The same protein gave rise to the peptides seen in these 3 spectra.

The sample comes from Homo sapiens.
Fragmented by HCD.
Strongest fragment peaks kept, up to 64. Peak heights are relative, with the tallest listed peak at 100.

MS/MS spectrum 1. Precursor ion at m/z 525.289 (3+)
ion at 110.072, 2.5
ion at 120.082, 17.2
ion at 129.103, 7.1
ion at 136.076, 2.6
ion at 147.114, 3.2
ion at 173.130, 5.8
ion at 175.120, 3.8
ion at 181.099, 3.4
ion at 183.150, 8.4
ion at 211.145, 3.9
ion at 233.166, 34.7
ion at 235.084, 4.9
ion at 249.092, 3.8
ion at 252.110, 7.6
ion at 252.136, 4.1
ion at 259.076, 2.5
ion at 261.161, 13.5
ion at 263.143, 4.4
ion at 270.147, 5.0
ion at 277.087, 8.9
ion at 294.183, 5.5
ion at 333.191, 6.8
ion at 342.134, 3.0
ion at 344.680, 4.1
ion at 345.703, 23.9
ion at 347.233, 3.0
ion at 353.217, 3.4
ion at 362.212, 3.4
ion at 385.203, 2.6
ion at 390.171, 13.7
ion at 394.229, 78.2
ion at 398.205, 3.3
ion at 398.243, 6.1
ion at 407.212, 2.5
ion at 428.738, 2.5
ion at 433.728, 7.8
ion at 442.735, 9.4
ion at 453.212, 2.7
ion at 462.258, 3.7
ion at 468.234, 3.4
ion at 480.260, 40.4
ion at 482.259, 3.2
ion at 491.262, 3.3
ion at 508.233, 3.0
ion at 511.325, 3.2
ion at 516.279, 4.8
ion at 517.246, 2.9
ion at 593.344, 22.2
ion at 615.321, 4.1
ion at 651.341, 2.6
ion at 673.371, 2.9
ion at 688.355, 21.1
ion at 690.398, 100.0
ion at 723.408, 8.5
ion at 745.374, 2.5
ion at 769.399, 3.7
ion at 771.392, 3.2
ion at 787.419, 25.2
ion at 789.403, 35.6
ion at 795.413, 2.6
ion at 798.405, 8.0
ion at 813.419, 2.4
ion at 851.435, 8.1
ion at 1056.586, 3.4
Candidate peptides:
#1 M(+15.99)ELKPTAPPIFTGR (0.99)
Identified fragments: y1 +R 175.120, y3 +TG 333.191, y4 +F 480.260, y5 +I 593.344, y6 +P 690.398, y6++ 345.703, y7++ +P 394.229, y10 +PTA 1056.586, b2 +M(+15.99)E 277.087, b3 +L 390.171, b5 +KP 615.321, b8++ +TAP 442.735, b9++ +P 491.262, y6-NH3 673.371, b2-H2O 259.076, b7-CH4SO 723.408, b7-H2O 769.399, b7-H2O++ 385.203, b8-H2O++ 433.728, b9-H2O++ 482.259, a2 249.092, PI-CO internal 183.150, PI internal 211.145, IF-CO internal 233.166, PTA-H2O internal 252.136, IF internal 261.161, PTA internal 270.147, IFT internal 362.212, KPTA internal 398.243, imm(F) 120.082

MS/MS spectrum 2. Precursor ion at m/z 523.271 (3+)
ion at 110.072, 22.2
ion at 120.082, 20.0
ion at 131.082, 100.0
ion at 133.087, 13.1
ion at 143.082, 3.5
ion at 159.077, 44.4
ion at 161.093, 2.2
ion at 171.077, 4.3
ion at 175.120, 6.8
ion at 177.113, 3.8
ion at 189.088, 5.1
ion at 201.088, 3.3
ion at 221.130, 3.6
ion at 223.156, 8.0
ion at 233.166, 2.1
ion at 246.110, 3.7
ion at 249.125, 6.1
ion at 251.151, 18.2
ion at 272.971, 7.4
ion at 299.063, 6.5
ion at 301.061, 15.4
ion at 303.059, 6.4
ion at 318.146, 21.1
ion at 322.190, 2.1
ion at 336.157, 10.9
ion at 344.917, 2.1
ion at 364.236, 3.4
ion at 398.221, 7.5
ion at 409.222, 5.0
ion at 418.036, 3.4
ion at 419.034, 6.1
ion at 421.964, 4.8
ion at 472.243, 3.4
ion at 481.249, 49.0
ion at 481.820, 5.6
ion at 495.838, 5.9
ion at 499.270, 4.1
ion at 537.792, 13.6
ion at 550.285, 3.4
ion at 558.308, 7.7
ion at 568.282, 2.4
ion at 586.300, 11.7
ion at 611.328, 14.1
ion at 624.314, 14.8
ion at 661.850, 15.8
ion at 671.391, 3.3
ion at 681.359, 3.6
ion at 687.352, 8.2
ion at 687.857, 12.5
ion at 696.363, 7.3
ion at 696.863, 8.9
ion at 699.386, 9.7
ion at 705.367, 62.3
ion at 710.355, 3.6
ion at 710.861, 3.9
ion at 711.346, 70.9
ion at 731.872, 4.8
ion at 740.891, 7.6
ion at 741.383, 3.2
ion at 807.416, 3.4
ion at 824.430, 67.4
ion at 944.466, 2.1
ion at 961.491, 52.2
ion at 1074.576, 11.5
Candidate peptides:
#1 SASTFLHLSTNSFR (0.99)
Identified fragments: y1 +R 175.120, y2 +F 322.190, y3 +S 409.222, y5 +TN 624.314, y6 +S 711.346, y7 +L 824.430, y8 +H 961.491, y8++ 481.249, y9 +L 1074.576, y9++ 537.792, y10++ +F 611.328, y11++ +T 661.850, y12++ +S 705.367, y13++ +A 740.891, b2 +SA 159.077, b3 +S 246.110, y8-NH3 944.466, y8-H2O++ 472.243, y12-H2O++ 696.363, a2 131.082, ST-CO internal 161.093, ST-H2O internal 171.077, ST internal 189.088, TF-CO internal 221.130, LH-CO internal 223.156, TF internal 249.125, LH internal 251.151, STF-H2O internal 318.146, STF internal 336.157, LHL internal 364.236, FLH internal 398.221, TFLH internal 499.270, imm(H) 110.072, imm(F) 120.082, y12-H2O++ 13C 696.863

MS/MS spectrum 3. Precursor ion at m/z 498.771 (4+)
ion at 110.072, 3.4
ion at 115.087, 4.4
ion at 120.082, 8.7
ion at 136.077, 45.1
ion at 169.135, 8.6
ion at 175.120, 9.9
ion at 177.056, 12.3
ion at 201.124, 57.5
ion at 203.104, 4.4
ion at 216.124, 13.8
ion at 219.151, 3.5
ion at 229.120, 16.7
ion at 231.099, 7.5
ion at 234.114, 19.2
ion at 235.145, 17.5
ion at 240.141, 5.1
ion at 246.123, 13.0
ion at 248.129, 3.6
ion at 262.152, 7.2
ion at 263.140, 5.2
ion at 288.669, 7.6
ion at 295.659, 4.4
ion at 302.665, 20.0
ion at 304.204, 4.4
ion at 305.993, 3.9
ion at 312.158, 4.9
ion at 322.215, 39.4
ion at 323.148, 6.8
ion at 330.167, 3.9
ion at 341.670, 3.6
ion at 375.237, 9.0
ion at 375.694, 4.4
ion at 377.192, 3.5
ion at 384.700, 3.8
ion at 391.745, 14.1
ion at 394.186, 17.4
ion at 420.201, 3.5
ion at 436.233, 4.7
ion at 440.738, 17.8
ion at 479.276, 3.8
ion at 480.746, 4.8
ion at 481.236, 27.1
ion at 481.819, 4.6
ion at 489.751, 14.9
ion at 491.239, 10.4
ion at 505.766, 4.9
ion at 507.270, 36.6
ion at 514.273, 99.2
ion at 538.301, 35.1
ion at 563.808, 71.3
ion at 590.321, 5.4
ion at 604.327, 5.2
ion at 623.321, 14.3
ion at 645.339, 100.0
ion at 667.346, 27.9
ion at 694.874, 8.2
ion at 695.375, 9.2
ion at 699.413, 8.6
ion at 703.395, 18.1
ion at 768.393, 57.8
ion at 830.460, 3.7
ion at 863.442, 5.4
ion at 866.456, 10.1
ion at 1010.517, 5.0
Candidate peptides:
#1 ANHALPVYVFTRPTYSR (0.99)
Identified fragments: y1 +R 175.120, y2 +S 262.152, y5 +PTY 623.321, y7++ +TR 440.738, y8++ +F 514.273, y9++ +V 563.808, y10++ +Y 645.339, y11++ +V 694.874, b3 +ANH 323.148, b4 +A 394.186, b5 +L 507.270, b6 +P 604.327, b6++ 302.665, b7 +V 703.395, b8 +Y 866.456, y7-NH3 863.442, y8-NH3 1010.517, a5 479.276, VY-CO internal 235.145, VY internal 263.140, NHAL internal 436.233, imm(H) 110.072, imm(F) 120.082, imm(Y) 136.077, y11++ 13C 695.375

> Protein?
Hyaluronidase-2 (HYAL2, Q12891).

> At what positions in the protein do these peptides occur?
MELKPTAPPIFTGR (21-34), ANHALPVYVFTRPTYSR (284-300), SASTFLHLSTNSFR (382-395).

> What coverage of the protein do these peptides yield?
Coverage: 45 of 473 residues, 10%.